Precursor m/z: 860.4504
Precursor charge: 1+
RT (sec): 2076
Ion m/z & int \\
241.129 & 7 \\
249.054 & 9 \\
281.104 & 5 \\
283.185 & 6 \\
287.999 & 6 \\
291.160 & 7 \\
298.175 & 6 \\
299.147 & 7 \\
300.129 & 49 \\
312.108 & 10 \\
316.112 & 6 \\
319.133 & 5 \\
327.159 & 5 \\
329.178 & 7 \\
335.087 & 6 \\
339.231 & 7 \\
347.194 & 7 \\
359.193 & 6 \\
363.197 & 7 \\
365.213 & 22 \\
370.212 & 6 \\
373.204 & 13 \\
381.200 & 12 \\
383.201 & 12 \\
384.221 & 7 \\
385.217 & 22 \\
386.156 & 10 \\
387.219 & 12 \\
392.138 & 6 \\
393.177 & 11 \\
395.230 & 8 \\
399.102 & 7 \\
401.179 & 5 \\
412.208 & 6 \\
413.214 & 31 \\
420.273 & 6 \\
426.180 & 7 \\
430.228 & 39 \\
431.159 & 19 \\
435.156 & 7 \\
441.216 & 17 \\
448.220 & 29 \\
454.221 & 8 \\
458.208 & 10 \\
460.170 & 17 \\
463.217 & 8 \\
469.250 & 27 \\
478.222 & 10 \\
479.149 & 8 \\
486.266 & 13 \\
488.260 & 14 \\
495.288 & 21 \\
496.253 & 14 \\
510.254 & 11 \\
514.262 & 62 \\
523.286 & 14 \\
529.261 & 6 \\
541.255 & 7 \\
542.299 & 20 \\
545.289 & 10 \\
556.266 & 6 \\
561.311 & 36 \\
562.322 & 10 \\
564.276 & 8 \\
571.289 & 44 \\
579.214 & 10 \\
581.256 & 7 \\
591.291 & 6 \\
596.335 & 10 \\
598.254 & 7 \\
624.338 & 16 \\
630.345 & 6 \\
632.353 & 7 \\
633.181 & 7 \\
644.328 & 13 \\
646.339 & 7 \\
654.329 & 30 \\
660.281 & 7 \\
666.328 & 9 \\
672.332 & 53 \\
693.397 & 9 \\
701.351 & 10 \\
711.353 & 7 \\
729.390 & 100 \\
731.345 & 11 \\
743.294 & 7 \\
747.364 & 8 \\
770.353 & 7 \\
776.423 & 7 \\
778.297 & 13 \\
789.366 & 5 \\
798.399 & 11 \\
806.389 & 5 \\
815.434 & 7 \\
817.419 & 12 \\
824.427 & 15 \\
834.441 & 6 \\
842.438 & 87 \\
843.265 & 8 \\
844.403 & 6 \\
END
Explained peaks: 347.194 is y4, 448.220 is y5 +T, 561.311 is y6 +I, 632.353 is y7 +A, 729.390 is y8 +P, 300.129 is b3 +MPA, 413.214 is b4 +I, 514.262 is b5 +T, 571.289 is b6 +G, 672.332 is b7 +T, 329.178 is y4-H2O, 430.228 is y5-H2O, 496.253 is b5-H2O, 654.329 is b7-H2O, 711.353 is b8-H2O, 385.217 is a4, 486.266 is a5, 644.328 is a7, 842.438 is p-H2O, 373.204 is int(ITGT), 562.322 is y6 isotope
Best candidate: MPAITGTGL
Conf.: confident, 99%
Runners-up: none found
Modifications: none; Formula: C37H65N9O12S; Bonds covered: 7 of 8; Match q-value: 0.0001; Protein match: Nuclear receptor corepressor 2 (NCOR2, Q9Y618); Species: Homo sapiens; Order not shown by the fragments: G8-L9

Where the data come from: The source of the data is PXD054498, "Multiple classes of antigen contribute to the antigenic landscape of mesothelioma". Derived from Homo sapiens. Conditions of this sample: material: pleural effusion cells; clinical group: epithelioid malignant pleural mesothelioma; extract: HLA class I peptides (W6/32 immunoprecipitation). Digestion: none; peptides measured without protease treatment. The instrument used was Bruker Daltonics timsTOF series.